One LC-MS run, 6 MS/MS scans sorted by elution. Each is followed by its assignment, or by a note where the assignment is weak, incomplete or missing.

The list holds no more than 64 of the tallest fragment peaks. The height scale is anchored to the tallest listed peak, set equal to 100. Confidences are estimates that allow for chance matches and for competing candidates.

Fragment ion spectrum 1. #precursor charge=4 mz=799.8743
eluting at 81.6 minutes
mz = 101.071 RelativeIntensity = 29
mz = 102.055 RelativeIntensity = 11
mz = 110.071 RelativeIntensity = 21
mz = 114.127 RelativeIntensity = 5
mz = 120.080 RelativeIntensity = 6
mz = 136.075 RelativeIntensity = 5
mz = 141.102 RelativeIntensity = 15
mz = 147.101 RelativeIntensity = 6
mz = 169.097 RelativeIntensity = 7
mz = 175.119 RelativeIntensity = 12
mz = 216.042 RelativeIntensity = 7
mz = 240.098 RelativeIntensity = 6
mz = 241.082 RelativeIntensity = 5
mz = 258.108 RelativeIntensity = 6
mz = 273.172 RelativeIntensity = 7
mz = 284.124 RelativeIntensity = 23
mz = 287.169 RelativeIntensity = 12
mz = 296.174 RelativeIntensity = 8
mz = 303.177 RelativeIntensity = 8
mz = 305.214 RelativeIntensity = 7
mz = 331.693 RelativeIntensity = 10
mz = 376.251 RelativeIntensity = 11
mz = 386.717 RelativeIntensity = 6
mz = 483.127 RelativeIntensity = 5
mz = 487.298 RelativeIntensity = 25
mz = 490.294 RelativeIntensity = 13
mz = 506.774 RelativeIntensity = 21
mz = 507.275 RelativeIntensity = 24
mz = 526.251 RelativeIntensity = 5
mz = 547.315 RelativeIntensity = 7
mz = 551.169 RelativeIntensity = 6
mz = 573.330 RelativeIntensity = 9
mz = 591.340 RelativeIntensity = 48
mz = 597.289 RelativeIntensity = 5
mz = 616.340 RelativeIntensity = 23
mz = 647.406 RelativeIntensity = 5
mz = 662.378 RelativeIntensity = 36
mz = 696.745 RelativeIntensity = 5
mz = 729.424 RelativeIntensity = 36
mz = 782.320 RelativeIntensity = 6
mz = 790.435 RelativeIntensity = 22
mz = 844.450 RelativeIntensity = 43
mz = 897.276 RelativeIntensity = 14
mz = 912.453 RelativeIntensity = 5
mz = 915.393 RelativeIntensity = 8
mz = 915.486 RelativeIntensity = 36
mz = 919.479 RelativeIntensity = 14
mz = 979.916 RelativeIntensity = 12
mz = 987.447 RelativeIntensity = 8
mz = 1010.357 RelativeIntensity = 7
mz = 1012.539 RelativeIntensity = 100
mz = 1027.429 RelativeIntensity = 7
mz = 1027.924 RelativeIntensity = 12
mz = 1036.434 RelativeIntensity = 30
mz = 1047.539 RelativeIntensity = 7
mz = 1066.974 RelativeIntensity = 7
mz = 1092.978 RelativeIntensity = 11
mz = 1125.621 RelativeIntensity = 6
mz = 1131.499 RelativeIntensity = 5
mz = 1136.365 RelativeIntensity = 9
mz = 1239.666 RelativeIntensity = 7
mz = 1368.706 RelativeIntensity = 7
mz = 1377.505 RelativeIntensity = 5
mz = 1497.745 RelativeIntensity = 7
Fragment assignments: 175.119 y1+; 303.177 y2+; 487.298 y4+; 616.340 y5+; 729.424 y6+; 844.450 y7+; 915.486 y8+; 1012.539 y9+; 506.774 y9++; 1125.621 y10+; 1239.666 y11+; 1368.706 y12+; 1497.745 y13+; 376.251 b1+; 490.294 b2+; 591.340 b3+; 662.378 b4+; 790.435 b5+; 919.479 b6+; 1047.539 b7+; 1036.434 b15++; 1092.978 b16++; 1066.974 y18-NH3++; 573.330 b3-H2O+; 1027.429 b15-H2O++; 1027.924 b15-NH3++; 141.102 internal-PA-CO; 169.097 internal-PA; 240.098 internal-QE-H2O; 258.108 internal-QE; 284.124 internal-PAD; 526.251 internal-PADLE; 597.289 internal-PADLEA; 101.071 imm. Q; 102.055 imm. E; 110.071 imm. H; 136.075 imm. Y; 216.042 imm. Y(ph); 305.214 intact tag; 507.275 y9++ isotope
Likeliest peptide: [TMTpro]-ANTAQEQQY[Phospho]GSHEENLPADLEALQR (60%); or [TMTpro]-ANTAQEQQYGS[Phospho]HEENLPADLEALQR (40%)
Protein match: Gap junction gamma-1 protein (GJC1, P36383)

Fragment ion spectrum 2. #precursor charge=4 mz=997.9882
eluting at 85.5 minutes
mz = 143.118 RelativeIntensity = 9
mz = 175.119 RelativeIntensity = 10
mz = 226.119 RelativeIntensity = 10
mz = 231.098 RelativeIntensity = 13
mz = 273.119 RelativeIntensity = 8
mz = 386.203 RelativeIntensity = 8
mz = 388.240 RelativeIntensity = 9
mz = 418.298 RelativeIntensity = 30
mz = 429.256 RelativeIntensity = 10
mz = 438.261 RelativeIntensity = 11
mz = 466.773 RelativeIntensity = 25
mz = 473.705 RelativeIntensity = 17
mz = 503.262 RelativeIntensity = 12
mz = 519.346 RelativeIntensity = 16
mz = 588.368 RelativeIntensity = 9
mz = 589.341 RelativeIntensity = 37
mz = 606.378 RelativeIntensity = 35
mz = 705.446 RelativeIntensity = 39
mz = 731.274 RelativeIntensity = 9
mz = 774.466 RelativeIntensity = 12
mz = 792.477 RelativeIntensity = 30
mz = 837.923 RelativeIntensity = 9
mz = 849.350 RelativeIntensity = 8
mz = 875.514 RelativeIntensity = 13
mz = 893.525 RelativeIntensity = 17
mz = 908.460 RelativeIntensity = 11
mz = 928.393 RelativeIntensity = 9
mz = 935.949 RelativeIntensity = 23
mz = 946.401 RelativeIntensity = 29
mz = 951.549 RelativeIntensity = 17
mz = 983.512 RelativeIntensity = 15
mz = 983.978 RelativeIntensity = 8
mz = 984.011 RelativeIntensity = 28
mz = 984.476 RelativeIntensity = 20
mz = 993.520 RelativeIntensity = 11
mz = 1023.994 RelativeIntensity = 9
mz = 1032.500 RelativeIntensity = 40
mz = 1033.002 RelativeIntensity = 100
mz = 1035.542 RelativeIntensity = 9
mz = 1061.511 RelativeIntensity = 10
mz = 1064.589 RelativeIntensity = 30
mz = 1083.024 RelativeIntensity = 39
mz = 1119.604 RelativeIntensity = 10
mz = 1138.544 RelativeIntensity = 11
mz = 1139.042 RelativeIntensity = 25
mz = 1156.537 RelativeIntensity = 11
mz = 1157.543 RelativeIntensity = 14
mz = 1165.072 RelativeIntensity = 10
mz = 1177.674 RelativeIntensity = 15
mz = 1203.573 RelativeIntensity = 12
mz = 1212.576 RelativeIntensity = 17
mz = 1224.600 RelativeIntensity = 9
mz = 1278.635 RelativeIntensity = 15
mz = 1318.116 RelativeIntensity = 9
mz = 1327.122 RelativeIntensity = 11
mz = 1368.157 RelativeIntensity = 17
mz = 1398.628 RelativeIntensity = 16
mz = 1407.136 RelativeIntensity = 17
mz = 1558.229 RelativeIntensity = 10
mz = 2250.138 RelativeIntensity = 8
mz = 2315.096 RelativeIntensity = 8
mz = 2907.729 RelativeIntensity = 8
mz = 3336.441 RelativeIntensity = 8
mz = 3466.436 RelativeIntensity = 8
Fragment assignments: 175.119 y1+; 849.350 y6+; 946.401 y7+; 473.705 y7++; 1156.537 y9+; 983.978 y16++; 1032.500 y17++; 1083.024 y18++; 1157.543 y30+++; 418.298 b1+; 519.346 b2+; 606.378 b3+; 705.446 b4+; 792.477 b5+; 893.525 b6+; 1064.589 b8+; 1177.674 b9+; 731.274 y5-NH3+; 928.393 y7-H2O+; 1023.994 y17-NH3++; 1318.116 y22-NH3++; 588.368 b3-H2O+; 774.466 b5-H2O+; 875.514 b6-H2O+; 231.098 internal-TE; 273.119 internal-TGN; 386.203 internal-TGNL
Likeliest peptide: [TMTpro]-ITSVSTGNLC[Carbamidomethyl]TEEQTPPPRPEAYPIPTQTY[Phospho]TR (90%)
Protein match: Afadin (AFDN, P55196)

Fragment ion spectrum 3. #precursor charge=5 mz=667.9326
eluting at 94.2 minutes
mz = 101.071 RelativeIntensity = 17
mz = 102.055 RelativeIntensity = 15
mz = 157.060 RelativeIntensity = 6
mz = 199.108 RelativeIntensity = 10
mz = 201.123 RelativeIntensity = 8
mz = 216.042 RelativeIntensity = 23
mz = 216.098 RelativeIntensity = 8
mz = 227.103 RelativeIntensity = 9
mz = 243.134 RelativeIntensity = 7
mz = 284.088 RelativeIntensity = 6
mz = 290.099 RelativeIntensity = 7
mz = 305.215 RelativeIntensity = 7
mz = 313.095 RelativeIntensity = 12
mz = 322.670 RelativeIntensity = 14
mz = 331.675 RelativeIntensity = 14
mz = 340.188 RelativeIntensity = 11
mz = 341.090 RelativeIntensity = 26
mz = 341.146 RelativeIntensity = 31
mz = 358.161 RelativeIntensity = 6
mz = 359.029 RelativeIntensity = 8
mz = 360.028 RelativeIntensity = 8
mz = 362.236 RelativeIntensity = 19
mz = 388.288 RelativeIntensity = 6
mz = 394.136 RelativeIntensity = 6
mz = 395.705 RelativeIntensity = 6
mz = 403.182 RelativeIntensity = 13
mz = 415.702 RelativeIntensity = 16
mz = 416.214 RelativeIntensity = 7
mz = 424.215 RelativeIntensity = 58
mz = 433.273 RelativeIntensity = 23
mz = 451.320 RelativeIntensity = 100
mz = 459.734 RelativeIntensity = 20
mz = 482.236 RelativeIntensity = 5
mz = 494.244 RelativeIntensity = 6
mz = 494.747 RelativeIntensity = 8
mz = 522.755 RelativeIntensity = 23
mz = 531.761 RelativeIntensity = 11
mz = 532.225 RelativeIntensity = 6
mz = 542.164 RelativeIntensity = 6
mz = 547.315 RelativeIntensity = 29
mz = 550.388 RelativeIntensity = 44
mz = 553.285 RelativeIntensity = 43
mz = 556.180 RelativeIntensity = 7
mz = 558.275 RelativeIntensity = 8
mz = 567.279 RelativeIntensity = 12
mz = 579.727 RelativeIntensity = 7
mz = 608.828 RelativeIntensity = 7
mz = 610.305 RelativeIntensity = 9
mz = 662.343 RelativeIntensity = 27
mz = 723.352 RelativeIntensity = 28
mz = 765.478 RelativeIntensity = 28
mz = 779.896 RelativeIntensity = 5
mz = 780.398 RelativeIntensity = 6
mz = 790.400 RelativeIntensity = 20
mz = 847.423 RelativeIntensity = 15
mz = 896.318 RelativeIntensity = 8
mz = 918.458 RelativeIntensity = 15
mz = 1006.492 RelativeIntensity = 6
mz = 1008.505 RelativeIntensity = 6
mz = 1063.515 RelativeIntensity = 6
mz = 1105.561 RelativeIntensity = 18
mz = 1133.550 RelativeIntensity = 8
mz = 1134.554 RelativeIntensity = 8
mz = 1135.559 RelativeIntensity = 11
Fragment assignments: 451.320 y1+; 550.388 y2+; 765.478 y4+; 1008.505 y5+; 1105.561 y6+; 553.285 y6++; 610.305 y7++; 723.352 y9++; 779.896 y10++; 362.236 b1+; 433.273 b2+; 547.315 b3+; 662.343 b4+; 790.400 b5+; 847.423 b6+; 918.458 b7+; 1133.550 b10+; 199.108 internal-PE-CO; 201.123 internal-LS; 216.098 internal-SQ; 227.103 internal-PE; 243.134 internal-LE; 290.099 internal-SSD; 313.095 internal-PY[Phospho]-CO; 340.188 internal-ELP; 341.090 internal-PY[Phospho]; 341.146 internal-PEN; 358.161 internal-DLE; 403.182 internal-LSSD; 542.164 internal-NPY[Phospho]S; 556.180 internal-PY[Phospho]SQ; 101.071 imm. Q; 102.055 imm. E; 216.042 imm. Y(ph); 305.215 intact tag; 780.398 y10++ isotope; 1134.554 b10+ isotope; 1135.559 b10+ 2nd isotope
Likeliest peptide: [TMTpro]-GANDQGASGALSSDLELPENPY[Phospho]SQVK[TMTpro] (99%)
Protein match: Cingulin (CGN, Q9P2M7)

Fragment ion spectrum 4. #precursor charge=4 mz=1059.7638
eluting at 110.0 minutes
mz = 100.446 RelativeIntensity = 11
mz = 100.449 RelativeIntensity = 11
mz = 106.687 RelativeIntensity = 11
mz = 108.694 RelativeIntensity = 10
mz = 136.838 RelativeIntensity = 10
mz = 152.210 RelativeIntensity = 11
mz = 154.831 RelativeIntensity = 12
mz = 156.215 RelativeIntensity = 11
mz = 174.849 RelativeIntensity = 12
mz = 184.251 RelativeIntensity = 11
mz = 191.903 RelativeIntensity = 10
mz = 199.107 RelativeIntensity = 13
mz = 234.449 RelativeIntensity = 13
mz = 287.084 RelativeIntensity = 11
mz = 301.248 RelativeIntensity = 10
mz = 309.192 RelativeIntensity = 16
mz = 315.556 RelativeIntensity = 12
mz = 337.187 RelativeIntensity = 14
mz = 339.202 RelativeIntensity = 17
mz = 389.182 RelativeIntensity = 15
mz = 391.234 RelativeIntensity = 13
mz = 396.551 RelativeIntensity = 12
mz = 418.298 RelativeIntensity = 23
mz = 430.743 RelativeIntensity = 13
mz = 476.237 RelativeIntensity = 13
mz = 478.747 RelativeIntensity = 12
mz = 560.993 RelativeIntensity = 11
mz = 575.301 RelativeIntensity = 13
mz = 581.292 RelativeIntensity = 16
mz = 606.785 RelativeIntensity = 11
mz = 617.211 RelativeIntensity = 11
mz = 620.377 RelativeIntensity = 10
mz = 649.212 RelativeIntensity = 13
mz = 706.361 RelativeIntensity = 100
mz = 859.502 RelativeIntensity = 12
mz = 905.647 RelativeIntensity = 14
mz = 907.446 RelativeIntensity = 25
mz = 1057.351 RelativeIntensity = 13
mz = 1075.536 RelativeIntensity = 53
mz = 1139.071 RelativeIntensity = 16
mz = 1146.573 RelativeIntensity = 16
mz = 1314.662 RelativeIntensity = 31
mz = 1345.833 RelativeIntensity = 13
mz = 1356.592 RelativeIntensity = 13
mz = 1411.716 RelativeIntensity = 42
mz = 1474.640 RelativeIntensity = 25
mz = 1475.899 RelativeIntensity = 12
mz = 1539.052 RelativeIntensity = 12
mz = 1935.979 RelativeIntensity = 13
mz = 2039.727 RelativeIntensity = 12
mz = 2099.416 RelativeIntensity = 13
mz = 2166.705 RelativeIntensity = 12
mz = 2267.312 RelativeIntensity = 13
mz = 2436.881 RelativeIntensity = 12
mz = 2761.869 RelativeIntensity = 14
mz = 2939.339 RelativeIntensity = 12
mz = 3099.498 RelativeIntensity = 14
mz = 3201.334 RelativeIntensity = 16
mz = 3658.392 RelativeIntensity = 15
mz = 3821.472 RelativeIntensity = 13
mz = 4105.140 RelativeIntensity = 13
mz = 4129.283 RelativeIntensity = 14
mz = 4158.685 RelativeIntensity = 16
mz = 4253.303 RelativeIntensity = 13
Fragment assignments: 907.446 y9+; 1075.536 y11+; 1146.573 y12+; 1314.662 y14+; 1411.716 y15+; 706.361 y15++; 418.298 b1+; 1474.640 b10+; 337.187 internal-PPAA; 339.202 internal-PLQ; 389.182 internal-PYQ
Likeliest peptide: [TMTpro]-LPGSDNLY[Phospho]DDPYQPEITPSPLQPPAAPAPTSTTSSAR (60%)

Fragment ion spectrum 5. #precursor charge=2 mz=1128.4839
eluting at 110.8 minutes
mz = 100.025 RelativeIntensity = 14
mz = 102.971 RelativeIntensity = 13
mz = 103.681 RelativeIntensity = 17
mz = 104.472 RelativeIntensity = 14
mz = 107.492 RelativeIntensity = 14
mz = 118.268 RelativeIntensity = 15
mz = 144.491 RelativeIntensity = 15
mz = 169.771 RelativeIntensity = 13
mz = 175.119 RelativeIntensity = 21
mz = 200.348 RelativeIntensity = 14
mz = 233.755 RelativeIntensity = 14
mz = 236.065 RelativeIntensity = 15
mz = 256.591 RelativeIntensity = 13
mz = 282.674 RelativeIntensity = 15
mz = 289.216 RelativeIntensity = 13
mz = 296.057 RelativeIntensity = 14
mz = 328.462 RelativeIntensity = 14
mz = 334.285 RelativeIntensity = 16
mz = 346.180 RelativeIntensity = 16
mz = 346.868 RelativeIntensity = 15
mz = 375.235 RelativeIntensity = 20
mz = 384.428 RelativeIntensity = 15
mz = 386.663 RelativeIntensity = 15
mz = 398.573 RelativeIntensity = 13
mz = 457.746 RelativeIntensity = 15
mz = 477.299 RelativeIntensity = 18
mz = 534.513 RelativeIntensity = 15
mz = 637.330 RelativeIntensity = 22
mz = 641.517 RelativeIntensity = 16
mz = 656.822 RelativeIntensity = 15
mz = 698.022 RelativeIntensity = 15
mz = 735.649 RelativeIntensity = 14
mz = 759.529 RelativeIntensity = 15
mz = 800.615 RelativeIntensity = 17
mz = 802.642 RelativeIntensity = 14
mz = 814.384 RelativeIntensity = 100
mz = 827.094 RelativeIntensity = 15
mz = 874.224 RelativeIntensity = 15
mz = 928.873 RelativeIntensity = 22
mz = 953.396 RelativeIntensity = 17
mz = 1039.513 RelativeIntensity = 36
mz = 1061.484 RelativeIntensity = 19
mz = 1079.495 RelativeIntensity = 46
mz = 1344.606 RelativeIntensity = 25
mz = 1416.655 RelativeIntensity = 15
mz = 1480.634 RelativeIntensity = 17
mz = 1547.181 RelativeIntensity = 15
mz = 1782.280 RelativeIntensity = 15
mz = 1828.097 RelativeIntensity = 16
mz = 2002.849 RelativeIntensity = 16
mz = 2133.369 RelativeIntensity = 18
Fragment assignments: 175.119 y1+; 375.235 y3+; 814.384 y6+; 477.299 b2+; 637.330 b3+; 1344.606 b9-H3PO4+; 1079.495 parent-H3PO4++
Likeliest peptide: [TMTpro]-TAC[Carbamidomethyl]T[Phospho]NFMMTPY[Phospho]VVTR (45%); or [TMTpro]-TAC[Carbamidomethyl]TNFMMT[Phospho]PY[Phospho]VVTR (45%)
Protein match: Mitogen-activated protein kinase 9 (MAPK9, P45984)

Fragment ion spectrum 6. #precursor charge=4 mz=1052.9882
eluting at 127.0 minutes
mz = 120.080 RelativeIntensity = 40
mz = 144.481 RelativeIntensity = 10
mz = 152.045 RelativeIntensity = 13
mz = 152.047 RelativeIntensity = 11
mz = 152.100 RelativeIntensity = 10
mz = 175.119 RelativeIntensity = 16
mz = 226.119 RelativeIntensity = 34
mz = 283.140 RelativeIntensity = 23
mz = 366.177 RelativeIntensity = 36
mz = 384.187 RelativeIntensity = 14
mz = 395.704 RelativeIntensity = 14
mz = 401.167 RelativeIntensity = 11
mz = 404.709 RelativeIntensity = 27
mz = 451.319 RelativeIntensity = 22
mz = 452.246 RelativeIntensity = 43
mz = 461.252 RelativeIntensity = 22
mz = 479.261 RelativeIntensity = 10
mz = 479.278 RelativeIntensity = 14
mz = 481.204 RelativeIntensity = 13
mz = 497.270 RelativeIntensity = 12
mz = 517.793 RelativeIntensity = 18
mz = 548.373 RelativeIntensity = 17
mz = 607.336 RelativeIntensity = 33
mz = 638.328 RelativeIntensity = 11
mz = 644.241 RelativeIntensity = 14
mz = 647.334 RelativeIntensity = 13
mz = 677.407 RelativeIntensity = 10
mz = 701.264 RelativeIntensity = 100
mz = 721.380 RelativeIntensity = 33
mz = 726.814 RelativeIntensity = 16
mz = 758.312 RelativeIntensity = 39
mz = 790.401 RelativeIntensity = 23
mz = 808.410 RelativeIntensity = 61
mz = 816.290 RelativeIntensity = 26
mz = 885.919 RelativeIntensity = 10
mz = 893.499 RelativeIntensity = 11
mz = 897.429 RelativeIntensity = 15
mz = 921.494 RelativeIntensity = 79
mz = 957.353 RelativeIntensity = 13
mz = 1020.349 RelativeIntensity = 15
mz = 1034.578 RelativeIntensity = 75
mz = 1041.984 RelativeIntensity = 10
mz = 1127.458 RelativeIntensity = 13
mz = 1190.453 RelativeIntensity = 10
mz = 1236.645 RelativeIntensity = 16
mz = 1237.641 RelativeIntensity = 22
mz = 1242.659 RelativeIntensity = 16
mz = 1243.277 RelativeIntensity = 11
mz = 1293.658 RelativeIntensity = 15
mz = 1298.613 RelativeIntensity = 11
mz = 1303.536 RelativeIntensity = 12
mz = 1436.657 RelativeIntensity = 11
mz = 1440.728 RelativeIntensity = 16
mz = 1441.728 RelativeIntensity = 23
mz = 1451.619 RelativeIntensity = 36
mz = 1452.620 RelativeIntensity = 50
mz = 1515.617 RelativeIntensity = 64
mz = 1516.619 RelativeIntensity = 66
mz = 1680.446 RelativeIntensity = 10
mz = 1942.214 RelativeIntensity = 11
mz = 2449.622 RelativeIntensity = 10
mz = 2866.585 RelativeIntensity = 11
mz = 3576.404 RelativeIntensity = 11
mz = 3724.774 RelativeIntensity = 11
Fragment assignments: 175.119 y1+; 644.241 y4+; 701.264 y5+; 816.290 y6+; 1020.349 y8+; 1190.453 y10+; 1303.536 y11+; 1515.617 y13+; 758.312 y13++; 479.278 b2+; 607.336 b3+; 721.380 b4+; 808.410 b5+; 921.494 b6+; 1034.578 b7+; 1236.645 b9+; 1293.658 b10+; 1440.728 b11+; 1451.619 y13-CH4SO+; 790.401 b5-H2O+; 893.499 a6+; 226.119 internal-PQ; 283.140 internal-PQG; 384.187 internal-PQGT; 401.167 internal-VGED; 497.270 internal-PQGTL; 120.080 imm. F; 1237.641 b9+ isotope; 1441.728 b11+ isotope; 1452.620 y13-CH4SO+ isotope; 1516.619 y13+ isotope
Likeliest peptide: [TMTpro]-SSQNSLLSDGFGSNVGEDPQGTLVPDLGLGM[Oxidation]DGPY[Phospho]ER (90%)
Protein match: Tensin-3 (TNS3, Q68CZ2)

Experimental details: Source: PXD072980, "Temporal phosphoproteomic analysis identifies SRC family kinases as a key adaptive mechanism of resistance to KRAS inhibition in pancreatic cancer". This one is from Homo sapiens. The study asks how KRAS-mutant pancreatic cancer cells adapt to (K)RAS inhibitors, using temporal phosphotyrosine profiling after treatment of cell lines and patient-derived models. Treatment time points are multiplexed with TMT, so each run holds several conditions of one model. Sample conditions: strain: SU.86.86; material: pancreatic cancer cells. Peptides were produced with trypsin as the protease. Acquired on Orbitrap Exploris 480 with HCD.